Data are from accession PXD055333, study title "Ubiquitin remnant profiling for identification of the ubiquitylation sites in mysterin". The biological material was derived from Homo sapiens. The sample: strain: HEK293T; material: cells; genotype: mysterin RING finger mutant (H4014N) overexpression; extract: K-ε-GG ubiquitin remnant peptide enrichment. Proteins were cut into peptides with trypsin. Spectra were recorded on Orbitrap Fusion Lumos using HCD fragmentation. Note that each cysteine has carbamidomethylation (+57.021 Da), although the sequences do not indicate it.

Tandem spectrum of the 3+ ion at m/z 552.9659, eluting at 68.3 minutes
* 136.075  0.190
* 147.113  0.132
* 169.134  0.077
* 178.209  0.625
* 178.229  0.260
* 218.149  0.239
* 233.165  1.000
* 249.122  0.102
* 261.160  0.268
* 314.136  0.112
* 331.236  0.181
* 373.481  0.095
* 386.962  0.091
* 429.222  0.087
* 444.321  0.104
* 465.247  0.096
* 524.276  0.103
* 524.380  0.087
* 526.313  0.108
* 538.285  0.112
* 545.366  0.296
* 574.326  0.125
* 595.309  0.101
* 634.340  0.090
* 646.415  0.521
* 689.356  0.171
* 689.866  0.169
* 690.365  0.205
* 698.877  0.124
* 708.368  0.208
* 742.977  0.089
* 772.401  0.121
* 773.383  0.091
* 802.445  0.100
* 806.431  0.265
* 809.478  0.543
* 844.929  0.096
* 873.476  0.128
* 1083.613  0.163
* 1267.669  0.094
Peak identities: 136.075 Y immonium, 147.113 y1+, 218.149 y2+, 233.165 a2+, 261.160 b2+, 331.236 y3+, 444.321 y4+, 526.313 y8++, 545.366 y5+, 634.340 y10++, 646.415 y6+, 689.866 y11-H2O++, 690.365 y11-NH3++, 698.877 y11++, 772.401 y12++, 809.478 y7+, 1267.669 y10+
Sequence: LFEDTK[GG]YTTLIAK
Certainty: high
Molecular formula: C76H121N17O24; Precursor mass error: -0.7 ppm; Matched intensity: 56%; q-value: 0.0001; Source protein: Testin (TES, Q9UGI8); Protein's organism: Homo sapiens; Observed mass: 1655.876 Da; Residues the ladder does not order: D4-T5